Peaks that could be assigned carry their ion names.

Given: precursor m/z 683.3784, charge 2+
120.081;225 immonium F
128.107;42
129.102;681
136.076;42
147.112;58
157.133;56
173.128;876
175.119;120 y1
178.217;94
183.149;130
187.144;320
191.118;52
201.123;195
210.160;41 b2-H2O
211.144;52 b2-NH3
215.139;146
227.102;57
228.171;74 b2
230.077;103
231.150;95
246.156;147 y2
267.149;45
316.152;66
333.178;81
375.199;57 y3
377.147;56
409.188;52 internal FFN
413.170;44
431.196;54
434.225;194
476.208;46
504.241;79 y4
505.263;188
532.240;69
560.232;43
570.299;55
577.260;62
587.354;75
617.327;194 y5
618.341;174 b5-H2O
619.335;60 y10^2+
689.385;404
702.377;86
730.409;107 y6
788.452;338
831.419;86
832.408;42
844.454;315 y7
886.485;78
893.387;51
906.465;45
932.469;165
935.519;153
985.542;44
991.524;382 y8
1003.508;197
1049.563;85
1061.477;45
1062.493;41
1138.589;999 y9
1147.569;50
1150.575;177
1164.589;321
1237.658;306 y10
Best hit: KVFFNILEEAR (99%)
Theoretical neutral mass: 1364.7452 Da; Error: -2.2 ppm; Bond coverage: 10 of 10; From protein: Mitochondrial chaperone BCS1 (BCS1L, Q9Y276); Residues: 145-155; Taxon: Homo sapiens; Stretches of unproven order: none

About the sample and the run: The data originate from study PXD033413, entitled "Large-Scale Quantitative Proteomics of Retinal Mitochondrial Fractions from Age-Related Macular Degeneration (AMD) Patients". Organism(s): Homo sapiens. Sample conditions: material: retinal pigment epithelium, organelle-enriched fraction; clinical group: no AMD (Minnesota Grading System stage 1). enzyme=trypsin. Recorded on Orbitrap Fusion Lumos.